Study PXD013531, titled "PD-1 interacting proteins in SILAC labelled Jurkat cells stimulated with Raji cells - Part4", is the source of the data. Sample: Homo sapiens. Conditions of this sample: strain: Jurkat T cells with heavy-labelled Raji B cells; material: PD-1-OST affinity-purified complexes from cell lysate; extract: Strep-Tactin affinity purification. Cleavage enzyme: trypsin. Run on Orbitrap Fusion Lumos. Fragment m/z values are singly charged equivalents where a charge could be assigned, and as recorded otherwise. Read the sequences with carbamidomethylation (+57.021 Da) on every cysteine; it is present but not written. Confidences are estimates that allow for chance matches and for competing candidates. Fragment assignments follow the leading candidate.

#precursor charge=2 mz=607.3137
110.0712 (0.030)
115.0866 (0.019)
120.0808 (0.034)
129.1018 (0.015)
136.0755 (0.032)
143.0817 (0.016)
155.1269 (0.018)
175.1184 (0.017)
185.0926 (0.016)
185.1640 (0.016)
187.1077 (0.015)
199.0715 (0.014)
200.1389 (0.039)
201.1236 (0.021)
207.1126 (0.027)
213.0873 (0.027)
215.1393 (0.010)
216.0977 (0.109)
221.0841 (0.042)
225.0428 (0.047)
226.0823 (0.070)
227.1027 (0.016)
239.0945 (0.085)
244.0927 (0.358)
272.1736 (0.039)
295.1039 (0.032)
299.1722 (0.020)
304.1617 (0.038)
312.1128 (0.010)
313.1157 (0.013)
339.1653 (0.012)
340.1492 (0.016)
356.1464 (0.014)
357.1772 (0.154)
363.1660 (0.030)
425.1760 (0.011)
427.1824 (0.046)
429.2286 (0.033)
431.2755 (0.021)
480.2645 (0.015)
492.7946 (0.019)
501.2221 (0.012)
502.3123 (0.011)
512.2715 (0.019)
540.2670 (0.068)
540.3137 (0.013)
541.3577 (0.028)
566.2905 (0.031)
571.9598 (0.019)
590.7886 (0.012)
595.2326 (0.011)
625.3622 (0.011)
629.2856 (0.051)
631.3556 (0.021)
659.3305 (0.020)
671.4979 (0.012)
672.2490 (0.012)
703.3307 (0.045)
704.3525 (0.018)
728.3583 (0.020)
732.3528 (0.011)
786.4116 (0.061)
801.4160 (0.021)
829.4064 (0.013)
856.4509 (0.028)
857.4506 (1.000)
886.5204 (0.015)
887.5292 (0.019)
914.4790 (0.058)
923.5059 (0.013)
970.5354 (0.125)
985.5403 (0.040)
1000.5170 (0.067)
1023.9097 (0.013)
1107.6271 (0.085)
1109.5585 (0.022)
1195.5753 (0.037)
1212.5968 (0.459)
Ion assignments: [(155.1269, "y1 +K(+8)"), (431.2755, "y3 +LY"), (502.3123, "y4 +A"), (631.3556, "y5 +E"), (857.4506, "y7 +PE"), (429.2286, "y7++"), (970.5354, "y8 +I"), (244.0927, "b2 +NE"), (357.1772, "b3 +I"), (226.0823, "b2-H2O"), (339.1653, "b3-H2O"), (340.1492, "b3-NH3"), (216.0977, "a2"), (227.1027, "internal-PE"), (356.1464, "internal-PEE"), (427.1824, "internal-PEEA"), (540.2670, "internal-PEEAL"), (703.3307, "internal-PEEALY"), (136.0755, "imm(Y)")]
Putative peptide: NEIPEEALYK(+8)
Estimated confidence: almost certain, 99%
Runners-up: none close
Mods: a heavy SILAC label on K10 | Molecular formula: C48[13C]6H84N10[15N]2O19 | Theoretical neutral mass: 1212.6118 Da | Precursor error: +0.9 ppm | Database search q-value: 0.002 | From protein: Plasma membrane calcium-transporting ATPase 1 (ATP2B1, P20020) | Protein positions: 565-574 | Precursor neutral mass: 1212.613 Da | Order not shown by the fragments: N1-E2, P4-E5, L8-Y9